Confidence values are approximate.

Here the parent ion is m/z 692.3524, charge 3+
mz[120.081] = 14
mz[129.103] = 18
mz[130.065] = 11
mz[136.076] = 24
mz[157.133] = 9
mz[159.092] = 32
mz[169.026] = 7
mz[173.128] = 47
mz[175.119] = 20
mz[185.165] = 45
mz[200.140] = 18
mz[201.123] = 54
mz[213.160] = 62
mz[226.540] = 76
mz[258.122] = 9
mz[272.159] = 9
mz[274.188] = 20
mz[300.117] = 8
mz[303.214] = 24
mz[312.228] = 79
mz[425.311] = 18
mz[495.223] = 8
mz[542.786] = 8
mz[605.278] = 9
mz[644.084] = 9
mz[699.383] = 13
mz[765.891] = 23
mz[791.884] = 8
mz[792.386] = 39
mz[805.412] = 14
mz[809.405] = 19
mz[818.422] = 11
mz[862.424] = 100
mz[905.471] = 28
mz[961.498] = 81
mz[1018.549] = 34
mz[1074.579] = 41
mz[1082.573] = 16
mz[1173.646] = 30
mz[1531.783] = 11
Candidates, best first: {"SLAWSPDSNVLISASEDKR": "99%"}
Mods: none
Theoretical neutral mass: 2074.0331 Da
Precursor mass error: +1.1 ppm
Matched intensity: 30%
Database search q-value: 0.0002
Residues whose order the peaks leave open: S1-L2, P6-V10, S13-D17
Ions assigned:
* 159.092 = Imm-W
* 173.128 = a(2)
* 175.119 = y(1)
* 201.123 = b(2)
* 272.159 = b(3)
* 300.117 = internal SPD
* 303.214 = y(2)
* 765.891 = y(14)(2+)
* 792.386 = y(7)
* 809.405 = y(15)(2+)
* 905.471 = y(8)
* 1018.549 = y(9)

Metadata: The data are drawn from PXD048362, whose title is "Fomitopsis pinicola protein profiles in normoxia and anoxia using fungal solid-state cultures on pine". Sample: Fomitopsis pinicola. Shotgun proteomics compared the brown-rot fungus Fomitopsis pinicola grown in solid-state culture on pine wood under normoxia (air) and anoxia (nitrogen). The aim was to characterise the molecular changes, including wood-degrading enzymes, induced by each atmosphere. Proteolysis was carried out with trypsin. The mass spectrometer used for acquisition was Orbitrap Exploris 480.